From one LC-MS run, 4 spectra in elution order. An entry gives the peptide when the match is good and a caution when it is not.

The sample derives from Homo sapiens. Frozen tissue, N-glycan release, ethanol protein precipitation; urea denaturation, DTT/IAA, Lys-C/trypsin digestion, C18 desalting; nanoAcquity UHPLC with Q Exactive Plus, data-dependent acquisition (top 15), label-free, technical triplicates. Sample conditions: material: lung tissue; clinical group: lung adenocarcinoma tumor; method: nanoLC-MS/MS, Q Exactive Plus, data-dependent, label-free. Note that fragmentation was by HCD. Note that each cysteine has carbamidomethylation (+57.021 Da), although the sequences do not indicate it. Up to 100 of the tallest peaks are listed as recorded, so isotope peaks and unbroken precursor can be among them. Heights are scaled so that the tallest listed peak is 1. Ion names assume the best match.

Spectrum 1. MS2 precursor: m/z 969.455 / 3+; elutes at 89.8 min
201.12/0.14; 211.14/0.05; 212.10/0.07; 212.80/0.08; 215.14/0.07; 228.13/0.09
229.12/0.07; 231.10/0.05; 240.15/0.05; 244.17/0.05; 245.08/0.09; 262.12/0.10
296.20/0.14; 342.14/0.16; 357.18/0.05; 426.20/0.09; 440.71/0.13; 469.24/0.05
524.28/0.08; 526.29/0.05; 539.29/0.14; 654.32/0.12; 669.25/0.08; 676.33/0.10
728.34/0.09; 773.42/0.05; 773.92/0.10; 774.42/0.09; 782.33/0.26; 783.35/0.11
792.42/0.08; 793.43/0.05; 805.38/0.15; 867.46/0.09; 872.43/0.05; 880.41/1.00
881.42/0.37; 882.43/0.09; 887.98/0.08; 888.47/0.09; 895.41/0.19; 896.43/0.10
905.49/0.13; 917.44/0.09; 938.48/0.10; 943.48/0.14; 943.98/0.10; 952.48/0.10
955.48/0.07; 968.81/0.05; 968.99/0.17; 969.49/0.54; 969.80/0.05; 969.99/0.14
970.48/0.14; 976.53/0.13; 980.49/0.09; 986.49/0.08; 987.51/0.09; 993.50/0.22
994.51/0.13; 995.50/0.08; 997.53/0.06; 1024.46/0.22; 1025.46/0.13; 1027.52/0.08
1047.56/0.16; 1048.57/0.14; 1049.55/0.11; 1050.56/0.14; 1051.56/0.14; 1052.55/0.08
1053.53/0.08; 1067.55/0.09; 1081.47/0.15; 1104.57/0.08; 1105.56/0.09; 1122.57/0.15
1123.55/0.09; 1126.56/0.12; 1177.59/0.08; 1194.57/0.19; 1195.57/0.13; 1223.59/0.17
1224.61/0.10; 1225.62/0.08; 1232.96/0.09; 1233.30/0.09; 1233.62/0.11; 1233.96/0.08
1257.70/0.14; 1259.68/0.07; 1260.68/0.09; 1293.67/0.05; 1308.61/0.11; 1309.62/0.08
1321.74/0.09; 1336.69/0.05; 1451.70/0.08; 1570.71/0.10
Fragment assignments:
  342.14 y3 +HEG
  654.32 y6 +AQI
  783.35 y7 +E
  880.41 y8 +P
  440.71 y8^2+
  993.50 y9 +I
  1223.59 y11 +TE
  1336.69 y12 +L
  1451.70 y13 +N[Deamidated]
  669.25 b6
  782.33 b7 +I
  895.41 b8 +L
  1024.46 b9 +E
  1081.47 b10 +G
  1194.57 b11 +L
  1308.61 b12 +N
  728.34 b13^2+ +F
  1570.71 b14 +N[Deamidated]
  426.20 internal PEAQ
  539.29 internal PEAQI
  881.42 y8 iso1
  994.51 y9 iso1
  1025.46 b9 iso1
  1195.57 b11 iso1
  1309.62 b12 iso1
Suggested sequence: ADTHDEILEGLNFN[Deamidated]LTEIPEAQIHEG (0.98)
Protein: Alpha-1-antitrypsin (SERPINA1, P01009) | Measured neutral mass: 2905.343 Da | Order not fixed by the main ion series: A1-E6, T16-E17, A21-I23, H24-G26

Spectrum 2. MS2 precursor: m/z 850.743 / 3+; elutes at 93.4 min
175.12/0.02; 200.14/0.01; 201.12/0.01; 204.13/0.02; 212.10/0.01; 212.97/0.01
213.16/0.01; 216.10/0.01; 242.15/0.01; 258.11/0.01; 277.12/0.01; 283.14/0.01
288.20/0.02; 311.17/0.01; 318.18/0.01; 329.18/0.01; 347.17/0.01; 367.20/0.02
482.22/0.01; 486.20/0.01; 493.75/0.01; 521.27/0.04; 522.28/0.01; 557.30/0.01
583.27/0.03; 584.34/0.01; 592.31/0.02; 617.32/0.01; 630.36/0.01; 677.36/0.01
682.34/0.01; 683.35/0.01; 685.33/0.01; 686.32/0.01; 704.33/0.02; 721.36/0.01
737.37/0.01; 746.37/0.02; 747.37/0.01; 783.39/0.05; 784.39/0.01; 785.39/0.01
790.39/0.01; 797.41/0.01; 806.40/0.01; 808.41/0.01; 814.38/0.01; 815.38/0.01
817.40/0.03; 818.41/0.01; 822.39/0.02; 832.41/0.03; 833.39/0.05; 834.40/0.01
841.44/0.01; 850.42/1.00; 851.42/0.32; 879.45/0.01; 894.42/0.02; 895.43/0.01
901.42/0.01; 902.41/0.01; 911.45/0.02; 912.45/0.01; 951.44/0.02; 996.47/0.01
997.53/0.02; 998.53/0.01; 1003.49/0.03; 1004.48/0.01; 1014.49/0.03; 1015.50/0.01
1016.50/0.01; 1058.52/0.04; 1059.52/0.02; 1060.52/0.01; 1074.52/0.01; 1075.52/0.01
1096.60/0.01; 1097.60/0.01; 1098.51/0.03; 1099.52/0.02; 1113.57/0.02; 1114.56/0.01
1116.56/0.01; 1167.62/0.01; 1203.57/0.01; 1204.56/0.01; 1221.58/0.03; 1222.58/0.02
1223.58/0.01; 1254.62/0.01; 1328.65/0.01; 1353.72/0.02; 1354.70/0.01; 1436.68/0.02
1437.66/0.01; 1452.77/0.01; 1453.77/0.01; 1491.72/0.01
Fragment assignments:
  204.13 y2 +GK
  367.20 y3 +Y
  482.22 y4 +D
  583.27 y5 +T
  682.34 y6 +V
  783.39 y7 +T
  911.45 y8 +Q
  1058.52 y9 +F
  1221.58 y10 +Y
  1436.68 y12 +SQ
  200.14 b2 +AK
  329.18 b3 +E
  685.33 b6 +PCV
  814.38 b7 +E
  901.42 b8 +S
  1014.49 b9 +L
  1113.57 b10 +V
  1328.65 b12 +SQ
  1491.72 b13 +Y
  746.37 b13^2+
  894.42 y8-NH3
  1203.57 y10-H2O
  311.17 b3-H2O
  996.47 b9-H2O
  486.20 internal EPCV
  784.39 y7 iso1
  815.38 b7 iso1
  895.43 y8-NH3 iso1
  912.45 y8 iso1
  1015.50 b9 iso1
  1016.50 b9 iso2
  1059.52 y9 iso1
  1060.52 y9 iso2
  1222.58 y10 iso1
  1223.58 y10 iso2
Suggested sequence: AKEPCVESLVSQYFQTVTDYGK via the M+1 peak (0.90)
Protein: Apolipoprotein A-II (APOA2, P02652) | Measured neutral mass: 2549.207 Da (M+1 peak) | Order not fixed by the main ion series: A1-K2, P4-V6, S11-Q12, G21-K22

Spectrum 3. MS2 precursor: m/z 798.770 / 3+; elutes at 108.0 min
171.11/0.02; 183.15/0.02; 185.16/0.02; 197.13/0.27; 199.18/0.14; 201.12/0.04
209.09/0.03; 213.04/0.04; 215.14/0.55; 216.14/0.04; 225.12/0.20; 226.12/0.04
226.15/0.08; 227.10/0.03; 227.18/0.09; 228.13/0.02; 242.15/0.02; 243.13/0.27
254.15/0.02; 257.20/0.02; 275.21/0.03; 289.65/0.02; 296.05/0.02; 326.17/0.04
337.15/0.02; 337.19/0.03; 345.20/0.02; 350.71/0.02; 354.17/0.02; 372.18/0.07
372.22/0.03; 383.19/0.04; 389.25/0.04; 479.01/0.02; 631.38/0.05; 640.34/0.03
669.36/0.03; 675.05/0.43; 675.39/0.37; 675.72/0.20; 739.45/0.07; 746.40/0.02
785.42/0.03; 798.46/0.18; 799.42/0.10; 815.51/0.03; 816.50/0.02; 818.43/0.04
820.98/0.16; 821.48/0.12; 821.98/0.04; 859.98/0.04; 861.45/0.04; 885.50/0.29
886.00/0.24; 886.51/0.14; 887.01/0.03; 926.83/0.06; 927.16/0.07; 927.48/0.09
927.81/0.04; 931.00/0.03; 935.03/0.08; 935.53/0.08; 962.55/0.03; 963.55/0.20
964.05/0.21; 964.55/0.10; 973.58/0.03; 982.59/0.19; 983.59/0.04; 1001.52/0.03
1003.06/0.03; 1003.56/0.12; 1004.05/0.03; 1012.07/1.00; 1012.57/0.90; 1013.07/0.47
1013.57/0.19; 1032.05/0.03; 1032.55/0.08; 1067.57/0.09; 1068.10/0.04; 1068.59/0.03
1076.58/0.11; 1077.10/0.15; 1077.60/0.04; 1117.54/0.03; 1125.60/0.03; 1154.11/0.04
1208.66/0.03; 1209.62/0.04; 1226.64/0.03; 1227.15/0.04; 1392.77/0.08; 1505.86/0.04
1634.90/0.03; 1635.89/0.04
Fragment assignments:
  275.21 y2 +KK
  389.25 y3 +N
  631.38 y5 +LE
  815.51 y7 +AI
  739.45 y12^2+
  820.98 y13^2+ +Y
  885.50 y14^2+ +E
  935.03 y15^2+ +V
  963.55 y16^2+ +G
  1012.07 y17^2+ +P
  675.05 y17^3+
  1076.58 y18^2+ +E
  243.13 b2 +EL
  372.18 b3 +E
  257.20 y2-H2O
  372.22 y3-NH3
  1003.06 y17-H2O^2+
  1003.56 y17-NH3^2+
  225.12 b2-H2O
  354.17 b3-H2O
  215.14 a2
  199.18 internal IL-CO
  209.09 internal EP-H2O
  227.10 internal EP
  227.18 internal IL
  254.15 internal PGV
  383.19 internal EPGV
  216.14 a2 iso1
  675.39 y17^3+ iso1
  675.72 y17^3+ iso2
  821.48 y13^2+ iso1
  886.00 y14^2+ iso1
  886.51 y14^2+ iso2
  887.01 y14^2+ iso3
  964.05 y16^2+ iso1
  964.55 y16^2+ iso2
  1012.57 y17^2+ iso1
  1013.07 y17^2+ iso2
  1013.57 y17^2+ iso3
Suggested sequence: ELEPGVEYFIRVFAILENKK (0.99)
Protein: Tenascin (TNC, P24821) | Measured neutral mass: 2393.288 Da | Order not fixed by the main ion series: E1-L2, F9-F13, A14-I15, L16-E17

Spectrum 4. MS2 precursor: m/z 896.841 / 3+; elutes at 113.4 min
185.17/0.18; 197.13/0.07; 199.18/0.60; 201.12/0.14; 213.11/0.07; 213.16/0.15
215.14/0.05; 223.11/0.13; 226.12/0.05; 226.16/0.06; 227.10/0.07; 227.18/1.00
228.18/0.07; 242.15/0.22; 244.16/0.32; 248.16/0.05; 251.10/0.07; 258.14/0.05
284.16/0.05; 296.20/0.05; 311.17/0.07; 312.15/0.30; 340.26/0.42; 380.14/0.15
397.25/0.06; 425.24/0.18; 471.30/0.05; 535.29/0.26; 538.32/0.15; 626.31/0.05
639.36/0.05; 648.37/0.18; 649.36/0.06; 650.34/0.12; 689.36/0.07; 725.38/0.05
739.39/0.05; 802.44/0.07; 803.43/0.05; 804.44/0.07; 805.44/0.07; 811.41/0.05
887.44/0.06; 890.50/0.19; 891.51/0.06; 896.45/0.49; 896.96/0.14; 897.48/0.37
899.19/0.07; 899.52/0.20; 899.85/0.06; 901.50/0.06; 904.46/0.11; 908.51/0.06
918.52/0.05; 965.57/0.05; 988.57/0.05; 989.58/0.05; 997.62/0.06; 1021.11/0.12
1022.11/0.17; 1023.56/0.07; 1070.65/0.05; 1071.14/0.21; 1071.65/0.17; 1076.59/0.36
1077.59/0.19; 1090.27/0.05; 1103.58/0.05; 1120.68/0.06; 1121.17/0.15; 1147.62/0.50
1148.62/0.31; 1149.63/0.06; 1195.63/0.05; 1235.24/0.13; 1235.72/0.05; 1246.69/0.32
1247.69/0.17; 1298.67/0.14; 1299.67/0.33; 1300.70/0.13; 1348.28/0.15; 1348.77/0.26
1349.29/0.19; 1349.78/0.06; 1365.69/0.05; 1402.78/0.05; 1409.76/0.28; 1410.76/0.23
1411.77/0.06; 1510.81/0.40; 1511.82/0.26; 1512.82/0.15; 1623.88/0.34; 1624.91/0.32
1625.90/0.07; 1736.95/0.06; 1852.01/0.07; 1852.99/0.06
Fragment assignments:
  890.50 y8
  1076.59 y9 +W
  1147.62 y10 +A
  1246.69 y11 +V
  1409.76 y12 +Y
  1510.81 y13 +T
  1623.88 y14 +L
  1736.95 y15 +I
  1852.01 y16 +D
  227.18 b2 +LL
  340.26 b3 +I
  803.43 y14-H2O^2+
  199.18 a2
  258.14 internal ISG
  311.17 internal NPV
  312.15 internal PVD
  425.24 internal PVDI
  538.32 internal PVDIL
  228.18 b2 iso1
  891.51 y8 iso1
  1077.59 y9 iso1
  1148.62 y10 iso1
  1149.63 y10 iso2
  1410.76 y12 iso1
  1411.77 y12 iso2
  1511.82 y13 iso1
  1512.82 y13 iso2
Suggested sequence: LLIVSNPVDILTYVAWKISGFPKN via the M+1 peak (0.80) or LLIVSN[Deamidated]PVDILTYVAWKISGFPKN (0.05)
Protein: L-lactate dehydrogenase A chain (LDHA, P00338) | Measured neutral mass: 2687.501 Da (M+1 peak)